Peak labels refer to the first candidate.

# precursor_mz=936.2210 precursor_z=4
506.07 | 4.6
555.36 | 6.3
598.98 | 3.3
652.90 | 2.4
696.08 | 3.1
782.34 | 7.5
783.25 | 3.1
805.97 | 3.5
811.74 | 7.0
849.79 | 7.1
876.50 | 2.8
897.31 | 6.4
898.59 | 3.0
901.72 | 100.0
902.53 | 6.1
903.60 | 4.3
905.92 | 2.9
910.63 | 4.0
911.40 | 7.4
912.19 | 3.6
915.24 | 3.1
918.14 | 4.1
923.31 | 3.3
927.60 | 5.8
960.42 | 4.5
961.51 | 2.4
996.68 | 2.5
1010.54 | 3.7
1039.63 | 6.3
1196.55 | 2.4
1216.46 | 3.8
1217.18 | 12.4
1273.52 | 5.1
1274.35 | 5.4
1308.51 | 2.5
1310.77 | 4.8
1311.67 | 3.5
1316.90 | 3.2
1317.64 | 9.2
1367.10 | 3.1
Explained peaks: 652.90 is y(9)²⁺, 960.42 is y(15)²⁺, 1039.63 is y(17)²⁺ +SA, 1216.46 is y(20)²⁺ +PEQ, 1273.52 is y(21)²⁺ +N, 897.31 is b(6), 1010.54 is b(7) +I, 1196.55 is b(9) +VS, 1310.77 is b(10) +N, 1311.67 is b(10) isotope
Best candidate: (tmt)-ENPVLDIVSNPEQSAVEQGDSNSSFNEHLK(tmt) - 90%
Modified residues: a TMT 6/10/11-plex tag on the N-terminus and a TMT 6/10/11-plex tag on K30
Bonds covered: 7 of 29
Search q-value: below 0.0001

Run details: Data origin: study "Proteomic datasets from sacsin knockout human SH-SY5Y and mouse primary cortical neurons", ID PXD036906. Taxonomy: Mus musculus. Digestion protease: trypsin. The data were collected using CID fragmentation. Fragment masses are of low resolution, good to about 0.5 m/z.